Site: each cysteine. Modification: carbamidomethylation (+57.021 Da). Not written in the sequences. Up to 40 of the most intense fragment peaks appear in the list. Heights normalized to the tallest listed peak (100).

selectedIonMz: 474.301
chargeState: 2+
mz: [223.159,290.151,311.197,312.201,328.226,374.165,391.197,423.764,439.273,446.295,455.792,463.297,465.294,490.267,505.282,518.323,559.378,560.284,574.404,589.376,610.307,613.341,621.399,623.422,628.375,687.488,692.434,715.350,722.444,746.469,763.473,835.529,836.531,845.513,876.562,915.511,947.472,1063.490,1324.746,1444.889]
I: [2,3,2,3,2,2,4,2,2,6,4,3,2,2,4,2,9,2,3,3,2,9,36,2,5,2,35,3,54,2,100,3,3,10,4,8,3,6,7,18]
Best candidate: ALAAFLKK(+86.04) (0.60); else ALAAFLK(+86.04)K (0.25)
Precursor neutral mass: 946.587 Da
Peak assignments (top candidate):
y6: 763.473
y4: 621.399
y5: 692.434
y7: 876.562
internal-AAF: 290.151
precursor-H2O++: 465.294

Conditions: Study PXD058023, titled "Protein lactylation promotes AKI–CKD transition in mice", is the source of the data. The analysed material came from Mus musculus. The study asks whether protein lactylation drives the transition from acute kidney injury to chronic kidney disease in mice. Severe and moderate ischemic AKI models (35 or 25 min bilateral renal ischemia) were compared, and the lactylome of kidney tissue was profiled over time after injury. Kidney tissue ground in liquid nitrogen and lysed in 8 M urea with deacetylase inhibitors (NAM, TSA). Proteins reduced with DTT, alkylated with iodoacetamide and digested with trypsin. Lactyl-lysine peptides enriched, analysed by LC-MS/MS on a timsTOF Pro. Conditions of this sample: material: kidney. The protein sample was treated with trypsin for digestion. Instrument of acquisition: timsTOF Pro. Note that fragments of known charge are reported as if singly charged.